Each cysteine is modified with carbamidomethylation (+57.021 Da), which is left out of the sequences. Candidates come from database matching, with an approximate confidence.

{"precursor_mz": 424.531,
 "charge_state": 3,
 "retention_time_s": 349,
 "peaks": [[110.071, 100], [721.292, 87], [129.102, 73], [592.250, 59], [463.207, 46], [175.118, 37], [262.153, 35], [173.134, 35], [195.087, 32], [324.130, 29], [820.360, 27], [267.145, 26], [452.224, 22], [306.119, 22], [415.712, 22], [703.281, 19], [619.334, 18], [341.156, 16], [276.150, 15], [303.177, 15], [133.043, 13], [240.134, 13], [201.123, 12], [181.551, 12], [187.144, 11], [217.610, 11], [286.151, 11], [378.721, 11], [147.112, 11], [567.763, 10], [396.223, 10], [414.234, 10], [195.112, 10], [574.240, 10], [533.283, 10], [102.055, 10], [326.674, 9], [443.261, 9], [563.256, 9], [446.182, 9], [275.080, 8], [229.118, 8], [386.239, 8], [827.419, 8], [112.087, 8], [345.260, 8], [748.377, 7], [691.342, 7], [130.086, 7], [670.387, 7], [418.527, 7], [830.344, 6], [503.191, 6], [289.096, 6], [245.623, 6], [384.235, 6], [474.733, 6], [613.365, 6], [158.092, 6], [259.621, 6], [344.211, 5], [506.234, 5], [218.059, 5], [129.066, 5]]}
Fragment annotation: y1 175.118 | y2 303.177 | y3 463.207 | y4 592.250 | y5 721.292 | y6 820.360 | y7++ 474.733 | y9++ 567.763 | b2 195.087 | b3 324.130 | b4 452.224 | b5++ 276.150 | y1-NH3 158.092 | y2-NH3 286.151 | y3-NH3 446.182 | y4-H2O 574.240 | y5-H2O 703.281 | b3-H2O 306.119 | b4-H2O++ 217.610 | b5-H2O 533.283 | b5-H2O++ 267.145 | p-H2O+++ 418.527 | int. VE-CO 201.123 | int. VE 229.118 | int. CQ 289.096 | int. GEKV 414.234 | immonium E 102.055 | immonium H 110.071 | immonium R-NH3 112.087 | immonium C(cam) 133.043
Sequence: HGEKVEECQR
Match confidence: 99%
PTMs: only the fixed ones
Calculated monoisotopic mass: 1270.5724 Da
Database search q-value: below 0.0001
Order not shown by the fragments: none

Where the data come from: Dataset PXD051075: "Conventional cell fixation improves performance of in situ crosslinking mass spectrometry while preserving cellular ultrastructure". Organisms in this study: Escherichia coli and Homo sapiens. Experimental condition: strain: A549; material: cells; treatment: 4% formaldehyde fixation; dose: 1 mM labeling reagent; time: 30 min labeling; medium: Ham's F-12K with 10% FBS. Digestion of the proteins employed trypsin. MS2 spectra: HCD, acquired on Orbitrap Eclipse.